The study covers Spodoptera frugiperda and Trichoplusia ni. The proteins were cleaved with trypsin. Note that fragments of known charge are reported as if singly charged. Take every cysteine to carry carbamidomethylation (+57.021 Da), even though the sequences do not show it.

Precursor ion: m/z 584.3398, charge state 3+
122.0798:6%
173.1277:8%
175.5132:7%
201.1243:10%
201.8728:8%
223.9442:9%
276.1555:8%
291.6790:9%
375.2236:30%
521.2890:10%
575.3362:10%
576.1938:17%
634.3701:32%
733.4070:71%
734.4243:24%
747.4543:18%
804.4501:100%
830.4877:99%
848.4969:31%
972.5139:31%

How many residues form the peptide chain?
17 residues long.

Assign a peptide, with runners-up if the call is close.
* VNIHGIITVASASLVEK - 0.99

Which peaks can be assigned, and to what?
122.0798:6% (?)
173.1277:8% (int. TV-CO)
175.5132:7% (?)
201.1243:10% (int. TV)
201.8728:8% (?)
223.9442:9% (?)
276.1555:8% (y2)
291.6790:9% (?)
375.2236:30% (y3)
521.2890:10% (b5)
575.3362:10% (y5)
576.1938:17% (?)
634.3701:32% (b6)
733.4070:71% (y7)
734.4243:24% (?)
747.4543:18% (b7)
804.4501:100% (y8)
830.4877:99% (b8-H2O)
848.4969:31% (b8)
972.5139:31% (?)

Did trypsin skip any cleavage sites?
Missed sites: 0.

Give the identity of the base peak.
mz=804.4501; ion=y8; description=the last 8 residues (ASASLVEK), charge 1+

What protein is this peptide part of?
97 kDa heat shock protein isoform X1 (LOC118263319, A0A9R0E939, Spodoptera frugiperda), residues 484 to 500 (not unique: other genes encoding it, 3).

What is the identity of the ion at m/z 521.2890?
The annotation at m/z 521.2890 is b5, which stands for the first 5 residues (VNIHG), charge 1+.